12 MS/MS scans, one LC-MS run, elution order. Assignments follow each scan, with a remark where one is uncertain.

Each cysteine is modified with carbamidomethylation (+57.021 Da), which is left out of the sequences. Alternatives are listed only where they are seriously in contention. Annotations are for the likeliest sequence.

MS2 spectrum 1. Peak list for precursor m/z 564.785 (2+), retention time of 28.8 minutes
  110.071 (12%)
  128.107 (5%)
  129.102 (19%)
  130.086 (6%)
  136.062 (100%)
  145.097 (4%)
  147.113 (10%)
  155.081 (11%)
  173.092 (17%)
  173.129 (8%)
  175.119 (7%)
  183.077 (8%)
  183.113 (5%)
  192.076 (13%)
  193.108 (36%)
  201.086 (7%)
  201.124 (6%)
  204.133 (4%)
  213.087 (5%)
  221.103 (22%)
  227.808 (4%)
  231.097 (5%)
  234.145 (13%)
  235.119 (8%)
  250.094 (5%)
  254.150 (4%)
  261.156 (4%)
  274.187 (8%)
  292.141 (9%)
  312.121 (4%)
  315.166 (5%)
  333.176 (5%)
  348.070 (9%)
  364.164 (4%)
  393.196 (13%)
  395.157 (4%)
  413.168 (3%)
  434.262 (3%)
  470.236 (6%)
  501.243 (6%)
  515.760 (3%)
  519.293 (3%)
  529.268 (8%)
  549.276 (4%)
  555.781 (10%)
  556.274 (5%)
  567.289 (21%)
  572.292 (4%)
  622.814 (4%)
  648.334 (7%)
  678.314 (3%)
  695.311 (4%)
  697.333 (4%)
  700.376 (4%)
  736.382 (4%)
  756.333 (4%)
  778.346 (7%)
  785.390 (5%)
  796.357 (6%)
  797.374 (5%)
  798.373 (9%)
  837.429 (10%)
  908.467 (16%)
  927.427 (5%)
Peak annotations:
mz,ion
175.119,y1 +R
519.293,y4 +DKT
648.334,y5 +E
785.390,y6 +H
393.196,y6++
231.097,b2 +ET
213.087,b2-H2O
555.781,prec-H2O++
556.274,prec-NH3++
110.071,immonium H
Peptide candidates:
  ETLHEDKTR (90%)
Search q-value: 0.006
Probable co-eluting peptide: EAETEPHEGK (2+), giving y1 147.113, b2 201.086, y2 204.133, y3 333.176, y4 470.236, y5 567.289, y7 797.374

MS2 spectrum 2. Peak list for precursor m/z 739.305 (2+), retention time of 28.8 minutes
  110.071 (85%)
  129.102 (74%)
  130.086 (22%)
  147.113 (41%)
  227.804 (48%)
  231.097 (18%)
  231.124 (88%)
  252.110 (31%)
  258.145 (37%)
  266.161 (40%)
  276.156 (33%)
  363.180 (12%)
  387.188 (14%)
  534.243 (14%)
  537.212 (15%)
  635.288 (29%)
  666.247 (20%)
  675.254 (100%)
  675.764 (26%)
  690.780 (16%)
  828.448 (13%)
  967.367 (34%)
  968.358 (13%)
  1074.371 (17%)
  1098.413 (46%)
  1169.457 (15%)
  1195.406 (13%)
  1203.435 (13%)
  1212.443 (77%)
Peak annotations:
mz,ion
147.113,y1 +K
276.156,y2 +E
534.243,y4 +EE
635.288,y5 +T
967.367,y8 +CGD
1098.413,y9 +M
1212.443,y10 +N
675.254,y11++ +H
266.161,b2 +KH
537.212,b9++
666.247,b11++ +EE
129.102,y1-H2O
130.086,y1-NH3
258.145,y2-H2O
387.188,y3-H2O
1195.406,y10-NH3
363.180,b3-NH3
231.097,internal TE
252.110,internal HN
110.071,immonium H
Peptide candidates:
  KHNMCGDTEEEK (99%)
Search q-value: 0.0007

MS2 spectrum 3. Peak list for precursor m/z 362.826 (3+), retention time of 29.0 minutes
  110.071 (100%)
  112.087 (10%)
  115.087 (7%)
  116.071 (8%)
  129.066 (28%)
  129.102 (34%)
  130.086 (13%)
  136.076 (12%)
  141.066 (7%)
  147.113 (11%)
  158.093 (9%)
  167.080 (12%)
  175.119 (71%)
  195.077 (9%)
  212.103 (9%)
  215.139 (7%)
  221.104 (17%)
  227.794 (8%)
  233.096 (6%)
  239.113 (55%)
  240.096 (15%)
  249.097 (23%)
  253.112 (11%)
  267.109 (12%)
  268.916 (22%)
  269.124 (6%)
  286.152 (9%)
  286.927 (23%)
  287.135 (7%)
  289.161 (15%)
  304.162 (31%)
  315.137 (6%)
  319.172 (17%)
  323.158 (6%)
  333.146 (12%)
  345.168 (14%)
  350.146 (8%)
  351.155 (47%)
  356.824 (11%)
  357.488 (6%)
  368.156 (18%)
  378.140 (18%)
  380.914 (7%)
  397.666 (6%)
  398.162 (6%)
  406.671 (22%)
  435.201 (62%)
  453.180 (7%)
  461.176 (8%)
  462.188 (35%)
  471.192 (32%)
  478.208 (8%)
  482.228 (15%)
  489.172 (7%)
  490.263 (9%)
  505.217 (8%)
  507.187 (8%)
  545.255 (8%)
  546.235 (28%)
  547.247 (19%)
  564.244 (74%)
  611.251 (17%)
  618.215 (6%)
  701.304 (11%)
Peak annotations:
mz,ion
175.119,y1 +R
304.162,y2 +E
435.201,y3 +M
564.244,y4 +E
701.304,y5 +H
351.155,y5++
158.093,y1-NH3
286.152,y2-H2O
287.135,y2-NH3
546.235,y4-H2O
406.671,y6-H2O++
471.192,y7-NH3++
239.113,b2-H2O
240.096,b2-NH3
368.156,b3-H2O
505.217,b4-H2O
253.112,b4-H2O++
356.824,prec-H2O+++
249.097,internal EH-H2O
267.109,internal EH
110.071,immonium H
112.087,immonium R-NH3
Peptide candidates:
  QQEHEMER (99%)
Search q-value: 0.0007

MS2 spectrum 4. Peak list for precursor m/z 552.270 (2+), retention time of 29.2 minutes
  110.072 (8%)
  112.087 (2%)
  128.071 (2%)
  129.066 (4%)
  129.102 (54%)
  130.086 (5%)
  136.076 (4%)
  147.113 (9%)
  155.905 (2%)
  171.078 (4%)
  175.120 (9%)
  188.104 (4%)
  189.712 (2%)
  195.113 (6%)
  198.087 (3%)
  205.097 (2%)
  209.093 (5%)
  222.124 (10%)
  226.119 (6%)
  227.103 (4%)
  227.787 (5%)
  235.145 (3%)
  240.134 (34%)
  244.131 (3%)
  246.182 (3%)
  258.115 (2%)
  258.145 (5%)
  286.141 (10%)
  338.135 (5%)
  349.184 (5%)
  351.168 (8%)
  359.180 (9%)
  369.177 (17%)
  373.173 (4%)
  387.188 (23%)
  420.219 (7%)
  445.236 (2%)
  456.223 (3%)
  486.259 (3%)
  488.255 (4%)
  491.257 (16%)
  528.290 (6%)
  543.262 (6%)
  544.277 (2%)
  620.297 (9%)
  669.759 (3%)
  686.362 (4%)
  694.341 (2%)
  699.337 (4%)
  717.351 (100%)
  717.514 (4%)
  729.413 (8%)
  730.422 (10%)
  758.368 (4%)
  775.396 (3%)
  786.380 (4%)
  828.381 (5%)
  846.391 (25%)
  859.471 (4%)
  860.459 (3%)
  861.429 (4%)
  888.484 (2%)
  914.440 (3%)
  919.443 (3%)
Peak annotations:
mz,ion
175.120,y1 +R
349.184,y3 +SS
420.219,y4 +A
491.257,y5 +A
620.297,y6 +E
717.351,y7 +P
359.180,y7++
846.391,y8 +E
258.145,b2 +EK
387.188,b3 +E
699.337,y7-H2O
828.381,y8-H2O
240.134,b2-H2O
369.177,b3-H2O
543.262,prec-H2O++
209.093,internal EP-H2O
227.103,internal EP
112.087,immonium R-NH3
Peptide candidates:
  EKEPEAASSR (99%)
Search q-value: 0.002

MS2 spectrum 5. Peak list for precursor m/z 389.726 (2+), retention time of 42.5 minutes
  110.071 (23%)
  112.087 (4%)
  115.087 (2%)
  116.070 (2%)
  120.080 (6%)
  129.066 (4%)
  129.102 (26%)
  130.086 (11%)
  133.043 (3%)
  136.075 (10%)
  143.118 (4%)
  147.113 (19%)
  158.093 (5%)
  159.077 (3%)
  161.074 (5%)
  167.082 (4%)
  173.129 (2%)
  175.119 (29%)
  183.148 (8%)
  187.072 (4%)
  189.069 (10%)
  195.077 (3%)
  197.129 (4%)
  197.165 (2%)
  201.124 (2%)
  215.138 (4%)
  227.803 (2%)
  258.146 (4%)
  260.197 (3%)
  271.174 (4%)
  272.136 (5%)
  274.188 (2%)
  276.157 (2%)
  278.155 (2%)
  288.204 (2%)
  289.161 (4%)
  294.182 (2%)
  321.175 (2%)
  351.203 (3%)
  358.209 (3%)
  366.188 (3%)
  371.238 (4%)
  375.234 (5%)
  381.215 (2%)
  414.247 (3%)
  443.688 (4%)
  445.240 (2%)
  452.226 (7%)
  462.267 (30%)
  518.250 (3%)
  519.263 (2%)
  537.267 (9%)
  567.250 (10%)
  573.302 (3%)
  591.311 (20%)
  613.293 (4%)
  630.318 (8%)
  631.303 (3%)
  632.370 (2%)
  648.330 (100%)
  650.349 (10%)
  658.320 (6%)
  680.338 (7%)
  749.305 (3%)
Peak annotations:
mz,ion
147.113,y1 +K
294.182,y2 +F
351.203,y3 +G
537.267,y5 +GE
650.349,y6 +L
129.102,y1-H2O
130.086,y1-NH3
381.215,prec-NH3++
120.080,immonium F
Peptide candidates:
  KLGEGFK (90%)
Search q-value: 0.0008
Probable co-eluting peptide: MGESSLR (2+), giving y1 175.119, b2 189.069, y2 288.204, y3 375.234, y4 462.267, y5 591.311, y6 648.330

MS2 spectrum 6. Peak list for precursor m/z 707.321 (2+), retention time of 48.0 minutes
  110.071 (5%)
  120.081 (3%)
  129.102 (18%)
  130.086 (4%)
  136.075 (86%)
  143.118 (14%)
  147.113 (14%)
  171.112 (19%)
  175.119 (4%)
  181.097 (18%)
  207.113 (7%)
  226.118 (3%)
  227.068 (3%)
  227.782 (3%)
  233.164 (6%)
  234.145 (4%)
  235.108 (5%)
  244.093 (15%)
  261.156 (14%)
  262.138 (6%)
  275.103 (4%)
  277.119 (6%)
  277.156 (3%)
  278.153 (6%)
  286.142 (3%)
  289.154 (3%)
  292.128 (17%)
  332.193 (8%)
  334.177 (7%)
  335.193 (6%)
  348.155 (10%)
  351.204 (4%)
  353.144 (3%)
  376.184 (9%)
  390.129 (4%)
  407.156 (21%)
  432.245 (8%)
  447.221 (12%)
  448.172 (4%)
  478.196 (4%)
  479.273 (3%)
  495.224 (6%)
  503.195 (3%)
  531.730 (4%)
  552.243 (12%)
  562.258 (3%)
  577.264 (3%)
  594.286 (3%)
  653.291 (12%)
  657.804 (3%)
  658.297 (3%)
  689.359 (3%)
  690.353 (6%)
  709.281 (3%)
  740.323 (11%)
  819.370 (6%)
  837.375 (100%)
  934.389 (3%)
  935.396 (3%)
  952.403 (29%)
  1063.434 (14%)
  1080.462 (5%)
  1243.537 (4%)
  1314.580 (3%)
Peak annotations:
mz,ion
147.113,y1 +K
234.145,y2 +S
335.193,y3 +T
495.224,y4 +C
552.243,y5 +G
653.291,y6 +T
740.323,y7 +S
837.375,y8 +P
952.403,y9 +D
1080.462,y10 +Q
1243.537,y11 +Y
171.112,b2 +VA
334.177,b3 +Y
577.264,b5 +QD
129.102,y1-H2O
130.086,y1-NH3
478.196,y4-NH3
819.370,y8-H2O
934.389,y9-H2O
1063.434,y10-NH3
531.730,y10-H2O++
143.118,a2
207.113,internal AY-CO
235.108,internal AY
244.093,internal QD
286.142,internal PST
292.128,internal YQ
407.156,internal YQD
503.195,internal PSTGC
136.075,immonium Y
935.396,y9-H2O isotope
Peptide candidates:
  VAYQDPSTGCTSK (99%)
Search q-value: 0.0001

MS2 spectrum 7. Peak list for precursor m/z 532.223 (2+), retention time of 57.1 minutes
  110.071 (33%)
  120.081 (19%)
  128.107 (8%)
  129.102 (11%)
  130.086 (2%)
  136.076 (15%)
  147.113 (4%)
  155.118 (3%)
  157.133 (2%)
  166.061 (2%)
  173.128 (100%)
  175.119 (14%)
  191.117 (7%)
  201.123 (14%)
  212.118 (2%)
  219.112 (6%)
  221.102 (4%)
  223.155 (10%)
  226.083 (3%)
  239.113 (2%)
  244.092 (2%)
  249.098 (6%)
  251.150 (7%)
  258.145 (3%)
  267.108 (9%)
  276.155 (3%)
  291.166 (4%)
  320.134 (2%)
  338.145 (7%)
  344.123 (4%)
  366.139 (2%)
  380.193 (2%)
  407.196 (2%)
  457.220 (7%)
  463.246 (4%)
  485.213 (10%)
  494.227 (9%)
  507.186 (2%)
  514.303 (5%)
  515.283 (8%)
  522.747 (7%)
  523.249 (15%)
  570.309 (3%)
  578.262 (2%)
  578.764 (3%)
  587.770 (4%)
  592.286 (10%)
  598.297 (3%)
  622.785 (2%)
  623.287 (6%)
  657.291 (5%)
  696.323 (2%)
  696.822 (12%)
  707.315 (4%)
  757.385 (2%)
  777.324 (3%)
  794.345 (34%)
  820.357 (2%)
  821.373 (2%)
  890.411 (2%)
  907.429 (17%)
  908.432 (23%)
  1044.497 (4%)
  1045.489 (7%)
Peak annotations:
mz,ion
147.113,y1 +K
276.155,y2 +E
407.196,y3 +M
494.227,y4 +S
657.291,y5 +Y
820.357,y6 +Y
244.092,b2 +EN
129.102,y1-H2O
130.086,y1-NH3
258.145,y2-H2O
226.083,b2-H2O
136.076,immonium Y
Peptide candidates:
  ENYYSMEK (90%)
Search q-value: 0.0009
Probable co-eluting peptide: TVFAEHISDECKR (3+), giving y1 175.119, b2 201.123, y3 463.246, y4 592.286, y5 707.315, y6 794.345, y7 907.429

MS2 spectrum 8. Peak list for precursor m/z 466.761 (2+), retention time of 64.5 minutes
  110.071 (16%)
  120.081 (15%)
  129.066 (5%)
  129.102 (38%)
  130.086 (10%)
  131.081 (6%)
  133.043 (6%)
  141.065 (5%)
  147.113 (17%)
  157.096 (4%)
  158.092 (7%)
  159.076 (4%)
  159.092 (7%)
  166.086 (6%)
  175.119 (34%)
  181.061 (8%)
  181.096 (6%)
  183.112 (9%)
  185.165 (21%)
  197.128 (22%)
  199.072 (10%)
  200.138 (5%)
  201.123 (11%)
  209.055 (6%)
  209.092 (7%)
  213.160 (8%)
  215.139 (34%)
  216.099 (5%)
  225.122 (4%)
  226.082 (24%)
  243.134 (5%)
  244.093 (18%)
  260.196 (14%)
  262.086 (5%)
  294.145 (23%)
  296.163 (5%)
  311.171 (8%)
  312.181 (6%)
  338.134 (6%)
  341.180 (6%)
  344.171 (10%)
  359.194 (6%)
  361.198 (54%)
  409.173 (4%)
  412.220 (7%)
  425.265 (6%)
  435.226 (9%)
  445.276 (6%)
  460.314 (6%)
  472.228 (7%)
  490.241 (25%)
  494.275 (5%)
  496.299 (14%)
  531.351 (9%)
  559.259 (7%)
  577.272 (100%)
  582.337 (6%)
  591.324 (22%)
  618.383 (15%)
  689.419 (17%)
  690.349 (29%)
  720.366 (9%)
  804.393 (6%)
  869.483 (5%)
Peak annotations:
mz,ion
175.119,y1 +R
494.275,y4 +GYV
591.324,y5 +P
296.163,y5++
720.366,y6 +E
213.160,b2 +LV
158.092,y1-NH3
185.165,a2
Peptide candidates:
  LVEPGYVR (90%)
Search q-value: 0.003
Probable co-eluting peptide: ELASATVIK (2+), giving y1 147.113, b2 243.134, y2 260.196, y4 460.314, y5 531.351, y6 618.383, y7 689.419

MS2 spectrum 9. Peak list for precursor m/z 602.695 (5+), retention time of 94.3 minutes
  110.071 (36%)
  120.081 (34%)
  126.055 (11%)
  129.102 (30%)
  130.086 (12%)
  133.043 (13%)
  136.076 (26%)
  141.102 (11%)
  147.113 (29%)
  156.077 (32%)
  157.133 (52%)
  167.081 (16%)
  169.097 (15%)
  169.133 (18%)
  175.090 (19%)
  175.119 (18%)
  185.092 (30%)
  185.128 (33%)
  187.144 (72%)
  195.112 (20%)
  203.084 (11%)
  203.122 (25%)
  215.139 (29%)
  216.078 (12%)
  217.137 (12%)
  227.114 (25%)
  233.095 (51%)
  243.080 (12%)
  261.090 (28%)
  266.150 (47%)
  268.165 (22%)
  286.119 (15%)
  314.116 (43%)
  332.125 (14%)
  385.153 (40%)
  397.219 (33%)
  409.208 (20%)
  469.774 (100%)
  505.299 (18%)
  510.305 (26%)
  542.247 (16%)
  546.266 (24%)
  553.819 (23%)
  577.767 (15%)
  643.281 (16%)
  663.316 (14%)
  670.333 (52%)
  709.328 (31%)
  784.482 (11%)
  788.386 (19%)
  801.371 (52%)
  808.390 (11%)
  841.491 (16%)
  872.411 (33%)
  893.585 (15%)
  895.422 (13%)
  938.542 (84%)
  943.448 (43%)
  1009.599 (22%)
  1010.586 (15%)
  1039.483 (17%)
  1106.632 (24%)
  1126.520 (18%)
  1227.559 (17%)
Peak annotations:
mz,ion
147.113,y1 +K
409.208,y3 +FD
546.266,y4 +H
709.328,y5 +Y
808.390,y6 +V
895.422,y7 +S
1039.483,y9 +GS
1126.520,y10 +S
1227.559,y11 +T
185.128,b2 +LA
129.102,y1-H2O
130.086,y1-NH3
268.165,b3-H2O
157.133,a2
110.071,immonium H
120.081,immonium F
136.076,immonium Y
Peptide candidates:
  LATLMATEEGRPHFEVTSGSSVYHFDK (90%)
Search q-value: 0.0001

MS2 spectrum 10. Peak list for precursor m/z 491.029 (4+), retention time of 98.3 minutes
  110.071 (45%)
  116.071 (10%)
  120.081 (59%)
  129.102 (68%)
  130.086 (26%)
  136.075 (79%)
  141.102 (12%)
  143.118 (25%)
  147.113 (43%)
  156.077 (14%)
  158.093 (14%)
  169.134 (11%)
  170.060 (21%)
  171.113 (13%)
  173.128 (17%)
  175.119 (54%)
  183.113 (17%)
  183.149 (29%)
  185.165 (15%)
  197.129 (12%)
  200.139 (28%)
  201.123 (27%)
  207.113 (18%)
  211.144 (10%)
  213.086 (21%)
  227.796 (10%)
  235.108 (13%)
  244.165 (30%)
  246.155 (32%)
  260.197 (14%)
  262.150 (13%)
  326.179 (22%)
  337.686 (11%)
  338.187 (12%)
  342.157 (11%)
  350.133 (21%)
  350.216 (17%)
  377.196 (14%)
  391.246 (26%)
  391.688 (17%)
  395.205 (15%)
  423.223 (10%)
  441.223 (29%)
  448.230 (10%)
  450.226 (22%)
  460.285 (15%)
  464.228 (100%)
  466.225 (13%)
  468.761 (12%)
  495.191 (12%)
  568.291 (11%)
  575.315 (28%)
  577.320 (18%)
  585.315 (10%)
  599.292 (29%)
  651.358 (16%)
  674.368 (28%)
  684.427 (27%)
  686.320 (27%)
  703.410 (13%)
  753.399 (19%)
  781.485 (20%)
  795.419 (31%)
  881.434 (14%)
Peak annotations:
mz,ion
147.113,y1 +K
260.197,y2 +L
684.427,y6
781.485,y7 +P
391.246,y7++
197.129,b2 +VP
450.226,b9++
338.187,b10+++ +I
129.102,y1-H2O
130.086,y1-NH3
881.434,b9-H2O
441.223,b9-H2O++
169.134,a2
423.223,internal PPLD
110.071,immonium H
Peptide candidates:
  VPGHHNGVTIPAPPLDVLK (90%)
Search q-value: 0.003

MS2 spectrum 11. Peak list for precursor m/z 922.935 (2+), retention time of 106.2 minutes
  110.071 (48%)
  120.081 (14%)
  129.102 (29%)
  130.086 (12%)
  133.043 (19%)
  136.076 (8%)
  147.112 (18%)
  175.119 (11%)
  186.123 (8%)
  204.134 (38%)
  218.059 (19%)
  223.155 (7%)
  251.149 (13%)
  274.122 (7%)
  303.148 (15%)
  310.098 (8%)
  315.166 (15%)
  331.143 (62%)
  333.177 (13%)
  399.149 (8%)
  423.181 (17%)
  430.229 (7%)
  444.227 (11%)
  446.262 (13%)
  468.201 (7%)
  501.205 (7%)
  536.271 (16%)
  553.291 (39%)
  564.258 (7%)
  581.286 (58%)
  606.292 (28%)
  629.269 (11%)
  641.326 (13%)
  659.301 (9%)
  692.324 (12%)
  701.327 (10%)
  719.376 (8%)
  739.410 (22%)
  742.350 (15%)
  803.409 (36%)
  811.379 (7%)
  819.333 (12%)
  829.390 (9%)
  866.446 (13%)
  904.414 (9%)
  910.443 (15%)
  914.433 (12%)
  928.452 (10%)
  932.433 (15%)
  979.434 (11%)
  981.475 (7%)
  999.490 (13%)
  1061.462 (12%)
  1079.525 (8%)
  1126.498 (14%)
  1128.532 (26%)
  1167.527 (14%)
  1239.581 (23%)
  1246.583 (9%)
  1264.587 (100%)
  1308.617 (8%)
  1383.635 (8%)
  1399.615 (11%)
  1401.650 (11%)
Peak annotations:
mz,ion
147.112,y1 +K
204.134,y2 +G
333.177,y3 +E
446.262,y4 +L
606.292,y5 +C
719.376,y6 +L
866.446,y7 +F
981.475,y8 +D
1167.527,y10 +GE
1264.587,y11 +P
1401.650,y12 +H
701.327,y12++
218.059,b2 +CG
331.143,b3 +I
444.227,b4 +I
581.286,b5 +H
979.434,b9
1126.498,b10 +F
1239.581,b11 +L
1399.615,b12 +C
129.102,y1-H2O
130.086,y1-NH3
186.123,y2-H2O
315.166,y3-H2O
1246.583,y11-H2O
1383.635,y12-H2O
692.324,y12-H2O++
133.043,a1
303.148,a3
553.291,a5
223.155,internal IH-CO
251.149,internal IH
274.122,internal LC
399.149,internal PGED
659.301,internal PGEDFL
110.071,immonium H
120.081,immonium F
Peptide candidates:
  CGIIHPGEDFLCLEGK (50%)
  CGILHPGEDFLCLEGK (50%)
The I/L forms fit the peaks equally well.
Probable co-eluting peptide: AYHEQLSVAEITNACFEPANQM(ox)VK (3+), giving b5 629.269, b6 742.350, y7 803.409, b8 928.452, b9 999.490, y9 1079.525, b10 1128.532

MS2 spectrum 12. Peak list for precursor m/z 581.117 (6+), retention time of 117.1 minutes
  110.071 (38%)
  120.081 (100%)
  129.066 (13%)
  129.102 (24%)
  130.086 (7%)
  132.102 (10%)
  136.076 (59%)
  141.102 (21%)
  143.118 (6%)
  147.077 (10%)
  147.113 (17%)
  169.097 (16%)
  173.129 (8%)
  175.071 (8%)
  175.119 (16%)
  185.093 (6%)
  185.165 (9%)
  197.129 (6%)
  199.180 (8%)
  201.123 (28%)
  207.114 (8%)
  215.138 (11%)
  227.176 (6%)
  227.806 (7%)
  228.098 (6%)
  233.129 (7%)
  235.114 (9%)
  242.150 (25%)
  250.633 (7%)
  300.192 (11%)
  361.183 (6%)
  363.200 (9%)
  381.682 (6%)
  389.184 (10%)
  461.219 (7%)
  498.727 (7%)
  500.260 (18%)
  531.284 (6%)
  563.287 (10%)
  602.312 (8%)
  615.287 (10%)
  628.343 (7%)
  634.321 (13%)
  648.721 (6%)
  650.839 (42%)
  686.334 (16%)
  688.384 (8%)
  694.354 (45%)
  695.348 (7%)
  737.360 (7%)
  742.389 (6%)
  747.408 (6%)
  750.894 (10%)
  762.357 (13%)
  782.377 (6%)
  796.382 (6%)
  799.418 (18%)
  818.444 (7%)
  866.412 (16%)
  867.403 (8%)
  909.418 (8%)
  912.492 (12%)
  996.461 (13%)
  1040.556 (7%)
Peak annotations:
mz,ion
175.119,y1 +R
363.200,y3 +ST
500.260,y4 +H
250.633,y4++
615.287,y5 +D
762.357,y6 +F
381.682,y6++
909.418,y7 +F
996.461,y8 +S
498.727,y8++
169.097,b2 +AP
695.348,b12++
686.334,b12-H2O++
141.102,a2
461.219,internal PPHE
110.071,immonium H
120.081,immonium F
Peptide candidates:
  APPHELTEEEKQQILHSEEFLSFFDHSTR (90%)
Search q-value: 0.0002

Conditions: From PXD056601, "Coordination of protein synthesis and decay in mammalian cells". The sample was taken from Mus musculus. The study asks how changes in global protein synthesis rates alter protein degradation and dilution rates in mammalian cells. It combines live-cell imaging and modelling with label-free proteomics of mouse fibroblasts (NIH/3T3) and mouse embryonic stem cells (CGR8) treated with cycloheximide or DMSO vehicle. FASP digestion (TCEP reduction, iodoacetamide alkylation, trypsin/LysC), C18 StageTip desalting; nanoLC on 50 cm C18 column, 150 min gradient, Orbitrap Exploris 480, data-dependent HCD acquisition, label-free quantification. Proteolysis: trypsin. Mass spectrometer Orbitrap Exploris 480, fragmentation HCD.